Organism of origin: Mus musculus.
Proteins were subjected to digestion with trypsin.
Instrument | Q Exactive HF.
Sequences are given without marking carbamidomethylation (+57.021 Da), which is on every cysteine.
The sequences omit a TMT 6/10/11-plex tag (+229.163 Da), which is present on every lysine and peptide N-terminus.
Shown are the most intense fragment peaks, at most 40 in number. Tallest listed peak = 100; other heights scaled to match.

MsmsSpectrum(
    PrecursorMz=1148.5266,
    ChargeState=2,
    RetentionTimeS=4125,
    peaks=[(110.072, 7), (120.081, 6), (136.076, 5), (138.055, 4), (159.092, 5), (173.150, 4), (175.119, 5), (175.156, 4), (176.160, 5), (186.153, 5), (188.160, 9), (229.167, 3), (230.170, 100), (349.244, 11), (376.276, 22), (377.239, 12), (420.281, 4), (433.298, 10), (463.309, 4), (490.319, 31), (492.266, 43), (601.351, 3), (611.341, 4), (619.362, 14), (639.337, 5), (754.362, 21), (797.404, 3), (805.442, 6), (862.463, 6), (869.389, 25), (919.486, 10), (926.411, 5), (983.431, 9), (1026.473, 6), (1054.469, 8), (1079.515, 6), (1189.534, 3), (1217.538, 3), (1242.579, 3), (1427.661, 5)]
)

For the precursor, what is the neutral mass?
2295.039 Da, the result of (m/z minus 1.00728) times 2.

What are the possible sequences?
FDFDDGGAYCGGWEGGK (almost certain, 99%)

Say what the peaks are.
y1 +K 376.28, y2 +G 433.30, y3 +G 490.32, y4 +E 619.36, y5 +W 805.44, y6 +G 862.46, y7 +G 919.49, y8 +C 1079.52, y9 +Y 1242.58, y12 +GGA 1427.66, b1 +F 377.24, b2 +D 492.27, b3 +F 639.34, b4 +D 754.36, b5 +D 869.39, b6 +G 926.41, b7 +G 983.43, b8 +A 1054.47, b9 +Y 1217.54, y4-H2O 601.35, a1 349.24, a3 611.34, a8 1026.47, a9 1189.53, imm(F) 120.08, imm(Y) 136.08, imm(W) 159.09, intact tag 230.17

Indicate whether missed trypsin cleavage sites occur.
Count: 0.

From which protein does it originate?
Junctophilin-2 (Jph2, Q9ET78), residues 6 to 22.

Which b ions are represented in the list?
b1, b2, b3, b4, b5, b6, b7, b8 and b9.